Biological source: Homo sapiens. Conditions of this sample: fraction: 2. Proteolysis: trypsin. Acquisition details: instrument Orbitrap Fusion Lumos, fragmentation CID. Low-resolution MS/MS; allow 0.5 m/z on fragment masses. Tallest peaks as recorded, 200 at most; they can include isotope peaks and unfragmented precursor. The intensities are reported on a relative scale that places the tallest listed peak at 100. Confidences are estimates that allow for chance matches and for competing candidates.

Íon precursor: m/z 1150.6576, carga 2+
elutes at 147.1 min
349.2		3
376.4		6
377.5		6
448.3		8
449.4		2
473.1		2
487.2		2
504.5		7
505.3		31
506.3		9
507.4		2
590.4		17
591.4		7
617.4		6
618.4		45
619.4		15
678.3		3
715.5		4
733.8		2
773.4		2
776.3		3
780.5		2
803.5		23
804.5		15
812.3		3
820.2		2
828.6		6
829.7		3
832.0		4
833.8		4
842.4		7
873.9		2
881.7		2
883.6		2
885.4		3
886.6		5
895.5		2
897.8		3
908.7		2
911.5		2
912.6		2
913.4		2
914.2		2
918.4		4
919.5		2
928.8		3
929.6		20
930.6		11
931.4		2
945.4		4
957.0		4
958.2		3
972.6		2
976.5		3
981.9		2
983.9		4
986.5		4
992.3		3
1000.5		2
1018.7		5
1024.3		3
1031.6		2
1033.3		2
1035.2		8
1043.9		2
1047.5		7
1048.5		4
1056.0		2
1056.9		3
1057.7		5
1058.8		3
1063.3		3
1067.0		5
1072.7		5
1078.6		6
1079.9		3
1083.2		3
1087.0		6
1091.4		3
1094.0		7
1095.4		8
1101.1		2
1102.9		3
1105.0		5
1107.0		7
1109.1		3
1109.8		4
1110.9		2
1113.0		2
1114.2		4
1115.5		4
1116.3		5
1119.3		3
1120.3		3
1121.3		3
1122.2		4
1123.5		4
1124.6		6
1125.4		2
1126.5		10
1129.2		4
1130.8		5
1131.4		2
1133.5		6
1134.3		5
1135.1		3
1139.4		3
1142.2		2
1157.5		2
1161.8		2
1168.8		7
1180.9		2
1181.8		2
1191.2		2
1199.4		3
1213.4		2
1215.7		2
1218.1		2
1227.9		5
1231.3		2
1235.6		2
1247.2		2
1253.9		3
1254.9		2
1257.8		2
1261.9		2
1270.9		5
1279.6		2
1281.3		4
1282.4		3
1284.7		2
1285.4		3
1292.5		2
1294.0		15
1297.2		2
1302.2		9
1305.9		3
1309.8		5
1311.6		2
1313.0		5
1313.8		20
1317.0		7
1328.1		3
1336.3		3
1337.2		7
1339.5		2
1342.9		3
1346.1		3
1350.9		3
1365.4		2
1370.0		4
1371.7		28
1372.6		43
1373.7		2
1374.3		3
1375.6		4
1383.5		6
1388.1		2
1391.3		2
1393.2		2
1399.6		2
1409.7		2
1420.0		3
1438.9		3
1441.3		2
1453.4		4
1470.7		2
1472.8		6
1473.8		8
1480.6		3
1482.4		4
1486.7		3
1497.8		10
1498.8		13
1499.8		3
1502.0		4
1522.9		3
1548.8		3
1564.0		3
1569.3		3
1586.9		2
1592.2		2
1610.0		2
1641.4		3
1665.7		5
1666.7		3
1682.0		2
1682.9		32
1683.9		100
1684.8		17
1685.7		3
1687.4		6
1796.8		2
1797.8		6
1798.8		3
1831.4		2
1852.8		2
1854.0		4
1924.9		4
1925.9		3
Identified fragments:
m/z 349.2: a(1)
m/z 376.4: y(1)
m/z 448.3: b(2)
m/z 449.4: b(2) isotope
m/z 505.3: b(3)
m/z 506.3: b(3) isotope
m/z 590.4: a(4)
m/z 617.4: y(3)
m/z 618.4: b(4)
m/z 619.4: b(4) isotope
m/z 715.5: b(5)
m/z 803.5: y(4)
m/z 804.5: y(4) isotope
m/z 828.6: b(6)
m/z 829.7: b(6) isotope
m/z 911.5: b(7)-H2O
m/z 918.4: y(5)
m/z 919.5: y(5) isotope
m/z 929.6: b(7)
m/z 930.6: b(7) isotope
m/z 1047.5: y(6)
m/z 1048.5: y(6) isotope
m/z 1371.7: y(9)
m/z 1472.8: y(10)
m/z 1497.8: b(12)
m/z 1682.9: y(12)
m/z 1683.9: b(13)
m/z 1684.8: b(13) isotope
ID: [TMT6plex]-FAGIPLTPQVEDWIQK[TMT6plex] (99%)
Modifications: a TMT 6/10/11-plex tag on the N-terminus and a TMT 6/10/11-plex tag on K16 | Chemical formula: C103[13C]8H172N22[15N]2O28 | Bonds covered: 11 of 15 | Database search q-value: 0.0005 | Protein match: Carbohydrate sulfotransferase 3 (CHST3, Q7LGC8) | Position in protein: 388-403 | Organism: Homo sapiens